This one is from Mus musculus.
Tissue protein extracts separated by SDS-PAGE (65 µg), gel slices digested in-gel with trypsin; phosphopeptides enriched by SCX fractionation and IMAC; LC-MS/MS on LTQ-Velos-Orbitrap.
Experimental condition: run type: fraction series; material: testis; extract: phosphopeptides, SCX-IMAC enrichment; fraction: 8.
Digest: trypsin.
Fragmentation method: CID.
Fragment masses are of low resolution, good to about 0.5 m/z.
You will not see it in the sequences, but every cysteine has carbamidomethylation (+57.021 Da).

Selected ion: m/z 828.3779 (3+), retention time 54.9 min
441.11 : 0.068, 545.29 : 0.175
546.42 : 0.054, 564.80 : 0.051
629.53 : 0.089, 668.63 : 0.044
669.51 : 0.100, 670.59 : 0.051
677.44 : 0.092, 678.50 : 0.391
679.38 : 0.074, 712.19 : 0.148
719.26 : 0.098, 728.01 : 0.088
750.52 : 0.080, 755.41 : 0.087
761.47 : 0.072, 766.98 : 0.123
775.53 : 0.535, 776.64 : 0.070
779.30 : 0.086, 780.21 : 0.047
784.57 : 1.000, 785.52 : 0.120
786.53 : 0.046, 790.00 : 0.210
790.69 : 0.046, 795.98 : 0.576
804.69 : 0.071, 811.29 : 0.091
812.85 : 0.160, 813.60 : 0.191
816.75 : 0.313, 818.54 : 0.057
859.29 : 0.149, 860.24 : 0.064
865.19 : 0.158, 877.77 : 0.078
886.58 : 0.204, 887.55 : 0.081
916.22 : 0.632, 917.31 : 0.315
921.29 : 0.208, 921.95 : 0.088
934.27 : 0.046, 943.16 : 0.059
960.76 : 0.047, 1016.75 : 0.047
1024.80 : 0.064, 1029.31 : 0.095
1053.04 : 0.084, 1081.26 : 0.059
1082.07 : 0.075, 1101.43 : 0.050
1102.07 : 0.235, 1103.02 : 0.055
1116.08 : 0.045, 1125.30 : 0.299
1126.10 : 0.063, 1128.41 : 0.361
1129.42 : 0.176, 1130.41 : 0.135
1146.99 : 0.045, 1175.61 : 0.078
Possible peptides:
- SFSNYRPFEPQTLGFS[+79.9663]PSWR, confident
Elemental formula: C112H156N29O34P
Mass error: +0.5 ppm
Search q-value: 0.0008
Species: Mus musculus
Order taken from the database: S1-F2, S3-R6, F8-E9, P10-Q11, P17-R20
Ion assignments:
y4: 545.29
y5: 712.19
y6: 859.29
y7: 916.22
y8: 1029.31
y9: 1130.41
y11 2+: 678.50
y13 2+: 816.75
y14 2+: 865.19
y18 2+: 1125.30
b6: 755.41
b9: 1128.41
b9 2+: 564.80
b11 2+: 677.44
b12 2+: 728.01
b13 2+: 784.57
b14 2+: 812.85
b15 2+: 886.58
b13-H2O 2+: 775.53
b18-H2O 2+: 1053.04
b12-NH3 2+ or b12-H2O 2+: 719.26
parent-H3PO4 3+: 795.98
y4 iso1: 546.42
y6 iso1: 860.24
y7 iso1: 917.31
b9 iso1: 1129.42